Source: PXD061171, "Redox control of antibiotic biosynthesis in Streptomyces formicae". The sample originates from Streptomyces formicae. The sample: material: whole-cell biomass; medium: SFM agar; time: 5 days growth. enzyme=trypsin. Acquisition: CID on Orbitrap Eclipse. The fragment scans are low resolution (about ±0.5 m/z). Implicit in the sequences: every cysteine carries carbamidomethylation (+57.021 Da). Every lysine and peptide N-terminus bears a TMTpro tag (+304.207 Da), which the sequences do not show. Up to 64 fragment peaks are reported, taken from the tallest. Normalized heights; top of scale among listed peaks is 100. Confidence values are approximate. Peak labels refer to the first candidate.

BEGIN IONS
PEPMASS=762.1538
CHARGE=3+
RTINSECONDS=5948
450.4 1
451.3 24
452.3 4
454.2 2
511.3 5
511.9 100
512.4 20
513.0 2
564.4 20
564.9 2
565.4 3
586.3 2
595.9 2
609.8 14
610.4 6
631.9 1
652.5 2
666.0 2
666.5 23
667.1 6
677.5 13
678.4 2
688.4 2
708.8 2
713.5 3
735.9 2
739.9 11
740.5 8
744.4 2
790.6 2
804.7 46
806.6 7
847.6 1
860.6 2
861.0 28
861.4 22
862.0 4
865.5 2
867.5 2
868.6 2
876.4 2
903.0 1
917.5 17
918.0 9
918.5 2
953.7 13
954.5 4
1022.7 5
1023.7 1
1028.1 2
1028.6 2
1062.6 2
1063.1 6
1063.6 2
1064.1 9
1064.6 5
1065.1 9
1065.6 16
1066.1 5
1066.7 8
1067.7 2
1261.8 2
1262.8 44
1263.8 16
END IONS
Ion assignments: 451.3 = y1; 452.3 = y1 M+1; 511.9 = b4²⁺; 564.4 = y2; 609.8 = b6²⁺; 666.5 = b7²⁺; 677.5 = y3; 678.4 = y3 M+1; 739.9 = b8²⁺; 804.7 = b9²⁺; 806.6 = y4; 861.0 = b10²⁺; 917.5 = b11²⁺; 953.7 = y5; 954.5 = y5 M+1; 1022.7 = b4; 1023.7 = b4 M+1; 1262.8 = y8; 1263.8 = y8 M+1
ID: KGLDPVIFELIK - 99%
Theoretical neutral mass: 2283.4388 Da
Error: +0.3 ppm
Bond coverage: 7 of 11
Measured neutral mass: 2283.440 Da